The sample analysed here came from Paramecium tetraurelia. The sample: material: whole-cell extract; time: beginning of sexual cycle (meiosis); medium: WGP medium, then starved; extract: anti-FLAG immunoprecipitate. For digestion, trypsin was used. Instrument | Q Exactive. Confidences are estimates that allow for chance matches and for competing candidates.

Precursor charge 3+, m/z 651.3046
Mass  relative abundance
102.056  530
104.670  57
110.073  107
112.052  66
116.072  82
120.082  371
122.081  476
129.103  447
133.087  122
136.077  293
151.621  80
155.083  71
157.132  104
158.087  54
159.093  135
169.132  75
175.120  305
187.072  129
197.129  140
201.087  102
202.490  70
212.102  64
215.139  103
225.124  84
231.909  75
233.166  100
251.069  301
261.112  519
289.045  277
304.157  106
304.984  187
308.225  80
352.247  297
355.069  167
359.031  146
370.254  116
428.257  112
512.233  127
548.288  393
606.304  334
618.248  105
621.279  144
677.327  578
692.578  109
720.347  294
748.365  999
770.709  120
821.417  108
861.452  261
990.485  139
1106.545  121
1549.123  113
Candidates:
1. ELGETMTAEELAEMLER [high]
Modified residues: none | Explained intensity: 35% | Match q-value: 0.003 | Order taken from the database: E1-E9, M14-L15
Peak labels: 175.120: y_1, 304.157: y_2, 548.288: y_4, 677.327: y_5, 748.365: y_6, 861.452: y_7, 990.485: y_8, 225.124: b_2-H2O, 512.233: b_5-H2O, 102.056: a_1, 215.139: a_2